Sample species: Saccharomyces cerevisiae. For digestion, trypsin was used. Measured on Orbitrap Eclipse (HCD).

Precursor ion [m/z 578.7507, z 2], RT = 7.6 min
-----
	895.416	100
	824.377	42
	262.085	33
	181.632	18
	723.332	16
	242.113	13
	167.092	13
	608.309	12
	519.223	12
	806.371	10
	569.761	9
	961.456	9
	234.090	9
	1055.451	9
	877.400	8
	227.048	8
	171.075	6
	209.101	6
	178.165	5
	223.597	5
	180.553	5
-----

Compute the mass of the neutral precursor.
From (m/z − 1.00728) × 2 we get 1155.487 Da.

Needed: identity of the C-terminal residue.
Lysine (K).

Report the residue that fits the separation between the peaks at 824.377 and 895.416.
A residue mass of 71.037, that of alanine (A), matches the observed gap of 71.039.

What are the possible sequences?
TC[+57.0215]ATDTQTMK
Estimated confidence: 0.99

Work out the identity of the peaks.
895.416 [y8+], 824.377 [y7+], 262.085 [b2+], 723.332 [y6+], 608.309 [y5+], 519.223 [y9-H2O++], 806.371 [y7-H2O+], 234.090 [a2+], 1055.451 [y9+], 877.400 [y8-H2O+]

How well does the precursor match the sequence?
With a calculated m/z of 578.7523, the error comes to -2.7 ppm.

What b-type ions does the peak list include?
b2.